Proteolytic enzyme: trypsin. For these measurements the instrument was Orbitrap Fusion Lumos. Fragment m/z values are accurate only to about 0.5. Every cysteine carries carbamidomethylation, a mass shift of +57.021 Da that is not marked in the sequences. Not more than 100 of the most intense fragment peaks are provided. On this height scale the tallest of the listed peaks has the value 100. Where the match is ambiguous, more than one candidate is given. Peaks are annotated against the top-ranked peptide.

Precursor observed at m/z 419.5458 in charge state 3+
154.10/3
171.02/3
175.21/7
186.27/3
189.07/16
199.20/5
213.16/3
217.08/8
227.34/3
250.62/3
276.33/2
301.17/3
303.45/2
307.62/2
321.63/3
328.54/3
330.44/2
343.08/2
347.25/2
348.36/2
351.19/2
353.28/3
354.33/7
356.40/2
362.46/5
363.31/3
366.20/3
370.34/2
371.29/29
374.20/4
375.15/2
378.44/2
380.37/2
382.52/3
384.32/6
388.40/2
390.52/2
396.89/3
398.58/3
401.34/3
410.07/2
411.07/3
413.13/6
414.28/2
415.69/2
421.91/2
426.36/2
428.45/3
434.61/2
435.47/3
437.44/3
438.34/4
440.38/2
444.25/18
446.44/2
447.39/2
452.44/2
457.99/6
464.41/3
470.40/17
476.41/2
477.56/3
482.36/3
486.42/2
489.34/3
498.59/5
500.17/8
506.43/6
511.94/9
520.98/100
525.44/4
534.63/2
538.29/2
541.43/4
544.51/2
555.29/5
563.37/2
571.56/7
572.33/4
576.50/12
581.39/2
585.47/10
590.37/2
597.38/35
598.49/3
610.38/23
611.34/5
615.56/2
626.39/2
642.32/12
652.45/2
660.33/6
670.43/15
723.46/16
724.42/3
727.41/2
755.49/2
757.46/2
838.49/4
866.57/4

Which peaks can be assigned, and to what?
ion	m/z
y1+	175.21
y3+	371.29
y5+	597.38
y8++	470.40
y9++	520.98
y10++	585.47
b2+	217.08
b6+	660.33
b7+	757.46
y9-H2O++	511.94
y10-H2O++	576.50
b6-H2O+	642.32
a2+	189.07
y5+ 13C	598.49

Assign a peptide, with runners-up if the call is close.
SETARDPEPVR (confidence 0.99)

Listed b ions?
b2, b6 and b7.

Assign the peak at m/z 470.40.
The annotation at m/z 470.40 is y8++, which stands for the last 8 residues (ARDPEPVR), charge 2+.

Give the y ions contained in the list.
y1, y3, y5, y8, y9 and y10.